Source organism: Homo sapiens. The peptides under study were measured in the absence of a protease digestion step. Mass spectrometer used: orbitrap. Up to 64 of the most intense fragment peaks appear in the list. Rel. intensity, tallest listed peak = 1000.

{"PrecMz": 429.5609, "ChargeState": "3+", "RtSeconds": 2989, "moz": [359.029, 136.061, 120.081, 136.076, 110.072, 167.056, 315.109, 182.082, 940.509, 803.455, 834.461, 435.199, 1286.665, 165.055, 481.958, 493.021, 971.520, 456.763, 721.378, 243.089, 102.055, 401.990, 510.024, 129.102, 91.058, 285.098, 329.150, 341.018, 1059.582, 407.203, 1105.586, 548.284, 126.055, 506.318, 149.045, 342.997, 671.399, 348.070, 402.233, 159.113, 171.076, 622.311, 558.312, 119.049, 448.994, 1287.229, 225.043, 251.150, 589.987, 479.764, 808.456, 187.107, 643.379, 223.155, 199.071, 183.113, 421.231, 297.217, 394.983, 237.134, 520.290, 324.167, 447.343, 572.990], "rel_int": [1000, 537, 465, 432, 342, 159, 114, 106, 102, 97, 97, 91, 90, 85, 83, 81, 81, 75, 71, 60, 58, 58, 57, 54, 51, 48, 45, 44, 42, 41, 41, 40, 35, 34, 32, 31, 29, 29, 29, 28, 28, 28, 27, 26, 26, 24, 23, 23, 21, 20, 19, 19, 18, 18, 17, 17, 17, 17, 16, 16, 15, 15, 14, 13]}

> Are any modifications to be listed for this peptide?
No, nothing to report.

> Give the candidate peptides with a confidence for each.
ESVHLVRHFY (prob. 99%)

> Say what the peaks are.
182.08 -> y1, 329.15 -> y2, 622.31 -> y4, 721.38 -> y5, 834.46 -> y6, 971.52 -> y7, 479.76 -> b8²⁺, 1105.59 -> b9, 199.07 -> b2-H2O, 435.20 -> b4-H2O, 548.28 -> b5-H2O, 803.46 -> b7-H2O, 402.23 -> b7-H2O²⁺, 940.51 -> b8-H2O, 102.06 -> a1, 1286.67 -> prec, 324.17 -> int SVH, 506.32 -> int HLVR, 110.07 -> immonium H, 120.08 -> immonium F, 136.08 -> immonium Y

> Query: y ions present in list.
y1, y2, y4, y5, y6 and y7.

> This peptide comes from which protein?
Protein CLEC16A (CLEC16A, Q2KHT3), residues 595 to 604.